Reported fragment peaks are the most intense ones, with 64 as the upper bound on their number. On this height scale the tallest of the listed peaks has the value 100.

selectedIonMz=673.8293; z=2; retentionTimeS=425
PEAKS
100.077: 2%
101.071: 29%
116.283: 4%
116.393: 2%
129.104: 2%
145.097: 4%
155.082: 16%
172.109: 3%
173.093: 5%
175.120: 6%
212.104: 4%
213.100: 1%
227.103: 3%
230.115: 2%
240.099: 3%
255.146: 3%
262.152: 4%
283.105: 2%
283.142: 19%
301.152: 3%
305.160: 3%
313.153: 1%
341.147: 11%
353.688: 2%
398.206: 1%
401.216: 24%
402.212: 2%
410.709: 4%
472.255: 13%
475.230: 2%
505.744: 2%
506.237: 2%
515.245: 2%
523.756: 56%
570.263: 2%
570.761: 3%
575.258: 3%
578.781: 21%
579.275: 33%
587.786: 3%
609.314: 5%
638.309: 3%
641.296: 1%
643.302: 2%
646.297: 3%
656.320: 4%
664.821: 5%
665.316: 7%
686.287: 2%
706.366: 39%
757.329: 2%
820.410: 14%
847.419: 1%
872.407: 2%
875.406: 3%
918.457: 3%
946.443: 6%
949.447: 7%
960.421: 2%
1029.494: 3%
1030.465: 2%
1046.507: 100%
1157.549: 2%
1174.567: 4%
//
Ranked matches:
  ATQPENPHAPER (0.99)
Mass error: +4.9 ppm
Bonds covered: 10 of 11
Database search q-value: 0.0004
Measured neutral mass: 1345.644 Da
Specificity: one end was not made by the enzyme
Order not fixed by the main ion series: P10-E11
Peak assignments: 1046.507 = y9 | 523.756 = y9++ | 706.366 = y6 | 579.275 = y10-NH3++ | 101.071 = Imm-Q | 401.216 = y3 | 578.781 = y10-H2O++ | 283.142 = b3-H2O | 155.082 = b2-H2O | 820.410 = y7 | 472.255 = y4 | 341.147 = internal-PEN | 949.447 = y8 | 665.316 = prec-NH3++ | 175.120 = y1 | 946.443 = b9 | 664.821 = prec-H2O++ | 609.314 = y5 | 173.093 = b2 | 410.709 = y7++ | 1174.567 = y10 | 212.104 = internal-NP | 145.097 = a2 | 646.297 = internal-PENPHA | 587.786 = y10++ | 301.152 = b3 | 875.406 = b8 | 227.103 = internal-PE | 575.258 = internal-PENPH | 638.309 = y11++ | 230.115 = internal-TQ | 1157.549 = y10-NH3 | 515.245 = y9-NH3++ | 475.230 = y8++ | 353.688 = y6++ | 398.206 = b4 | 641.296 = b6

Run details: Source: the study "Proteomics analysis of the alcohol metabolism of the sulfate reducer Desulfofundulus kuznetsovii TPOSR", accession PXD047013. The sample under study is from Desulfofundulus sp. TPOSR. Sample conditions: strain: TPOSR (DSM 110707); genome: GCF_011393055.1; material: cells; time: mid-exponential phase. Enzyme used for proteolysis: trypsin. The mass spectrometer used was Orbitrap Exploris 480, with HCD as the fragmentation method.